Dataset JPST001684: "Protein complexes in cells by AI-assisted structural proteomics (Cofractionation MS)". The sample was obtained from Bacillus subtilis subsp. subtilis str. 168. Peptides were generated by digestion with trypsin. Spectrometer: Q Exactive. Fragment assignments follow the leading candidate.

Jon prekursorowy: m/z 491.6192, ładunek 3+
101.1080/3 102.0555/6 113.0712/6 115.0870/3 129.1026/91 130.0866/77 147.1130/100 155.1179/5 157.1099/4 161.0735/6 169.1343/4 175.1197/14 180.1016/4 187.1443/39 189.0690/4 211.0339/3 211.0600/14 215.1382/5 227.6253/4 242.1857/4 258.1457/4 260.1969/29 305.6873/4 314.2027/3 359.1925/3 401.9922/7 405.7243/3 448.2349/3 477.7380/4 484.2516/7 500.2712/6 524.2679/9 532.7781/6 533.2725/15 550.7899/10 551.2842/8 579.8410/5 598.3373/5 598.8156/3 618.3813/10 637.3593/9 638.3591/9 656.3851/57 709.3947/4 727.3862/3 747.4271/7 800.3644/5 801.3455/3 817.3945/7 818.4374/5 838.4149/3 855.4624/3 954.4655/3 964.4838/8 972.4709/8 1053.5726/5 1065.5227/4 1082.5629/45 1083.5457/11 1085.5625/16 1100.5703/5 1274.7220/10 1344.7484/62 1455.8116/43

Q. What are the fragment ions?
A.
147.1130 y1
260.1969 y2
187.1443 y3^2
618.3813 y6
747.4271 y7
579.8410 y11^2
637.3593 y12^2
1344.7484 y13
855.4624 b8
1100.5703 b11
550.7899 b11^2
129.1026 y1-H2O
130.0866 y1-NH3
242.1857 y2-H2O
227.6253 b4-NH3^2
638.3591 b6-NH3
709.3947 b7-NH3
448.2349 b9-NH3^2
1082.5629 b11-H2O
1083.5457 b11-NH3
598.8156 b12-NH3^2
101.1080 a1
215.1382 int TL
359.1925 int GSTL
102.0555 imm(E)

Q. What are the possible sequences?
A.
1. KADRIAAEGSTLIK, probability 0.99

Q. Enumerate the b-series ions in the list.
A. b8 and b11.